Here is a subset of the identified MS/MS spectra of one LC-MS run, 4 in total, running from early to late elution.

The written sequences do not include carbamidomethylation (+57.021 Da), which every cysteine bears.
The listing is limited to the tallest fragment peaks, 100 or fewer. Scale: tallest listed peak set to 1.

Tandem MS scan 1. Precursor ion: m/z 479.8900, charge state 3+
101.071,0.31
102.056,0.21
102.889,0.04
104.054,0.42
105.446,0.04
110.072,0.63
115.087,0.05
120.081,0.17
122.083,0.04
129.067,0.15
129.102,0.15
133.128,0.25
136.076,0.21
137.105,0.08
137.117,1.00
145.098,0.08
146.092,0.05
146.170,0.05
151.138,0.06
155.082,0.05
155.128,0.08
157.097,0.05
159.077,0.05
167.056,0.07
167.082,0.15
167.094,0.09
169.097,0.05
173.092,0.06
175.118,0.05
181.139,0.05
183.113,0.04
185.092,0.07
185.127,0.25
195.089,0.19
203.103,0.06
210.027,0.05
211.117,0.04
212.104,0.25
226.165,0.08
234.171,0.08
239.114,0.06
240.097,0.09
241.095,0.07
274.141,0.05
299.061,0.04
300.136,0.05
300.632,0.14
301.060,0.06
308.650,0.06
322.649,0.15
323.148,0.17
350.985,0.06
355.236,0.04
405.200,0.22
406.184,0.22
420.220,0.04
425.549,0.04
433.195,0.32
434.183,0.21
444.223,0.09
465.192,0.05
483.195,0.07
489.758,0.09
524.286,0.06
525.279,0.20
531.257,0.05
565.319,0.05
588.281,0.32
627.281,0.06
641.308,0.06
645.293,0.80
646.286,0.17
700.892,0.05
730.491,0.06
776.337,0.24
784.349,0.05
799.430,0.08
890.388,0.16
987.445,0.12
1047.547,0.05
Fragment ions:
175.118,y1 +R
588.281,y5
890.388,y8 +NMG
987.445,y9 +P
239.114,b2-H2O
240.097,b2-NH3
433.195,b4-H2O
434.183,b4-NH3
322.649,b6-H2O++
101.071,a1
212.104,int GGP
323.148,int QGH
406.184,int GHPN
104.054,imm M
110.072,imm H
Possible sequences: {"QQGHPNMGGPMQR": "probable, 90%"}
Formula: C57H92N22O18S2
Matched intensity: 32%
Precursor neutral mass: 1436.648 Da

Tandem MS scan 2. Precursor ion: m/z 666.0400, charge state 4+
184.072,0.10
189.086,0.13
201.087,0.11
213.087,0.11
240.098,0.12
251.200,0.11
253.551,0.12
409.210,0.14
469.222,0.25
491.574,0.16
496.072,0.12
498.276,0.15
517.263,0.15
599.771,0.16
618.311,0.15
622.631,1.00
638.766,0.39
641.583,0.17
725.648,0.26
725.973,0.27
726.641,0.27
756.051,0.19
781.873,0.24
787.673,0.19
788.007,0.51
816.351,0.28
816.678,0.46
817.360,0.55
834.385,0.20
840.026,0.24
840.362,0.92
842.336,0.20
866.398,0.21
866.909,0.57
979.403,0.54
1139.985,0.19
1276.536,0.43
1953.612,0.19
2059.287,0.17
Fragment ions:
469.222,y3 +MYR
842.336,y6 +EED
979.403,y7 +H
1276.536,y10 +PAE
638.766,y10++
725.648,y17+++
816.351,y20+++ +SGQ
840.026,y21+++ +A
840.362,y21+++ isotope
Possible sequences: {"AAASGQPRPEMQCPAEHEEDMYR as its M+1 isotope": "probable, 85%"}
Formula: C108H166N34O39S3
Matched intensity: 33%
Precursor neutral mass: 2660.131 Da (M+1 peak)

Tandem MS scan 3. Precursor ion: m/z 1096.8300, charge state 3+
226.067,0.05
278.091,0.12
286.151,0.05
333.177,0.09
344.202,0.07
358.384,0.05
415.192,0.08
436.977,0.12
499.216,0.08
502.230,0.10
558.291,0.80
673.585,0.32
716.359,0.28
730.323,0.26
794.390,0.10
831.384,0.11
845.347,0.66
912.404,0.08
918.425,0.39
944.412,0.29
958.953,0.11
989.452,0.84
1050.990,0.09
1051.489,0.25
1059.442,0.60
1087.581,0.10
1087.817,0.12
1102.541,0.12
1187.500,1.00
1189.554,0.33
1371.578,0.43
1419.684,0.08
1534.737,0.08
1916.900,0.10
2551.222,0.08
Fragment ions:
333.177,y3 +GEK
558.291,y5 +PQ
716.359,y7 +GT
831.384,y8 +D
918.425,y9 +S
989.452,y10 +A
1102.541,y11 +I
1189.554,y12 +S
1916.900,y19
958.953,y19++
1050.990,y21++ +PS
286.151,b2 +RE
415.192,b3 +E
502.230,b4 +S
730.323,b6 +PM
845.347,b7 +D
944.412,b8 +V
1059.442,b9 +D
1187.500,b10 +Q
1371.578,b12 +PS
499.216,int PSAQD
1051.489,y21++ isotope
Possible sequences: {"REESPMDVDQPSPSAQDTQSIASDGTPQGEK as its M+1 isotope": "probable, 90%"}
Formula: C132H211N39O57S
Matched intensity: 84%
Precursor neutral mass: 3287.468 Da (M+1 peak)

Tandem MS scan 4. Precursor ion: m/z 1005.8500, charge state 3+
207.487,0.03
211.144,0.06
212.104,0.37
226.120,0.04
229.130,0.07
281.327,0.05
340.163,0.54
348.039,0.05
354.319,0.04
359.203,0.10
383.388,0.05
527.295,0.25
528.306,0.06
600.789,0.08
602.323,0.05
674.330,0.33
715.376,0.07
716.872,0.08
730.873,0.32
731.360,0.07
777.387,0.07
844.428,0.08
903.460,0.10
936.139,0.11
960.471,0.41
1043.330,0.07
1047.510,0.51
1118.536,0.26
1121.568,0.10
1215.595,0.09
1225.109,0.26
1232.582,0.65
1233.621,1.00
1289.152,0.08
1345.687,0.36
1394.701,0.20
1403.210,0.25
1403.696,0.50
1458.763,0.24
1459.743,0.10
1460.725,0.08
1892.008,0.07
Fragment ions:
359.203,y3 +PSR
527.295,y5 +PA
715.376,y7 +ST
903.460,y9 +ST
960.471,y10 +G
1047.510,y11 +S
1118.536,y12 +A
1232.582,y13 +N
1345.687,y14 +L
1458.763,y15 +L
1233.621,y25++
1403.210,y28++ +PNQ
1459.743,y29++ +I
211.144,b2 +PI
1225.109,y25-NH3++
1289.152,y26-NH3++
1394.701,y28-NH3++
212.104,int PN
226.120,int QP
340.163,int PNQ
Possible sequences: {"PIPNQPPTAAHTANFLLNASGSTSTPAPSR": "probable, 90%"}
Formula: C131H207N39O43
Matched intensity: 70%
Precursor neutral mass: 3014.528 Da

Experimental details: The sample material stems from Homo sapiens. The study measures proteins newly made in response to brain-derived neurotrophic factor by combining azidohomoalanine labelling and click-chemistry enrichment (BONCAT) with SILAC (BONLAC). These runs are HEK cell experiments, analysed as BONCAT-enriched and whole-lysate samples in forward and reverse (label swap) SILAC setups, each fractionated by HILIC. The sample: material: cultured cells; fraction: HILIC fraction 14. Digestion was done with trypsin. Dissociation method: HCD.